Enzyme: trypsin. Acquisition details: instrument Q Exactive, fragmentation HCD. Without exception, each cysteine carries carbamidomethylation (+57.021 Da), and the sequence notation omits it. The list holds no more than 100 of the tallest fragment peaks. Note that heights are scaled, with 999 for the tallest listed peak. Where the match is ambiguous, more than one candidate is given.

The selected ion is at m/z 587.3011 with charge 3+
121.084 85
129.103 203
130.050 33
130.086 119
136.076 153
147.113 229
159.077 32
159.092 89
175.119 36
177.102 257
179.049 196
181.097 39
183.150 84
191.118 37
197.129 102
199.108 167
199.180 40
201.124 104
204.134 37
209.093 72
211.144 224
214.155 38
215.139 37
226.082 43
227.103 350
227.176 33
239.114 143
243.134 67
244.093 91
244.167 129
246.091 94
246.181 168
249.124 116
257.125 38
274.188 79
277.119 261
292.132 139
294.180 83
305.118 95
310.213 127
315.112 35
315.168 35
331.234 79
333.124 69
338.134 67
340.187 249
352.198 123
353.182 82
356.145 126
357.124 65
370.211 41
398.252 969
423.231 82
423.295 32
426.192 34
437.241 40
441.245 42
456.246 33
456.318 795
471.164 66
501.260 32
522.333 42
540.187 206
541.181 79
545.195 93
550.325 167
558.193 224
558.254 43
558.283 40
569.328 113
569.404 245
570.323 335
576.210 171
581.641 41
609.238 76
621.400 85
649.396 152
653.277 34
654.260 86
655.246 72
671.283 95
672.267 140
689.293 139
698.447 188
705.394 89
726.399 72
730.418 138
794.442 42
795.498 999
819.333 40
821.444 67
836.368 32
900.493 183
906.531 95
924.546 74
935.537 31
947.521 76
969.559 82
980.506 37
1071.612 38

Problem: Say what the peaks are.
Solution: 147.11 = y1+ +K, 246.18 = y2+ +V, 456.32 = y4+ +PL, 569.40 = y5+ +L, 698.45 = y6+ +E, 795.50 = y7+ +P, 398.25 = y7++, 924.55 = y8+ +E, 1071.61 = y9+ +F, 244.09 = b2+ +EN, 576.21 = b5+ +MNS, 689.29 = b6+ +L, 836.37 = b7+ +F, 129.10 = y1-H2O+, 130.09 = y1-NH3+, 906.53 = y8-H2O+, 226.08 = b2-H2O+, 357.12 = b3-H2O+, 471.16 = b4-H2O+, 558.19 = b5-H2O+, 671.28 = b6-H2O+, 672.27 = b6-NH3+, 819.33 = b7-NH3+, 183.15 = LP-CO internal, 199.11 = EP-CO internal, 201.12 = SL internal, 209.09 = EP-H2O internal, 211.14 = LP internal, 215.14 = EL-CO internal, 227.10 = EP internal, 243.13 = EL internal, 246.09 = NM internal, 249.12 = FE-CO internal, 277.12 = FE internal, 310.21 = PLV internal, 315.11 = MNS-H2O internal, 315.17 = NSL internal, 333.12 = MNS internal, 338.13 = EPE-H2O internal, 340.19 = PEL internal, 356.15 = EPE internal, 423.30 = LPLV internal, 437.24 = PELP internal, 550.33 = PELPL internal, 649.40 = PELPLV internal

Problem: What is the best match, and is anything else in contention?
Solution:
1) ENMNSLFEPELPLVK [0.99]